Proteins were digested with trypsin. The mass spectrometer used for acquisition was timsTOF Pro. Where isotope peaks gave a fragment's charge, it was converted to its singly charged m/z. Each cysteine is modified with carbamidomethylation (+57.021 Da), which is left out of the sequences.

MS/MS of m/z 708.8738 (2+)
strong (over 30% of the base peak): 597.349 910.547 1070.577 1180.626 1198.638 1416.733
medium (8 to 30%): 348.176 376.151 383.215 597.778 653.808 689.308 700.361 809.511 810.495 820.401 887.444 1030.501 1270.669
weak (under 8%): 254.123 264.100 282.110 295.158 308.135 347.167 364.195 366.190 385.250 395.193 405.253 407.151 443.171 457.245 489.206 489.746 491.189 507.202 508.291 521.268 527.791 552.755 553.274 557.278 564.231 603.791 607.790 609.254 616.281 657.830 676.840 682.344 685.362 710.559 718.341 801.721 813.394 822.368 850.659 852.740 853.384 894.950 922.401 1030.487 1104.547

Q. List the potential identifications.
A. FAQCTVLTIAHR - high

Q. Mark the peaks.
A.
347.17: b3
366.19: y3-NH3
383.22: y3
405.25: y7²⁺
507.20: b4
597.35: y5
689.31: b6-H2O
700.36: precursor-NH3²⁺
820.40: b7
910.55: y8
1070.58: y9
1180.63: y10-H2O
1198.64: y10
1416.73: precursor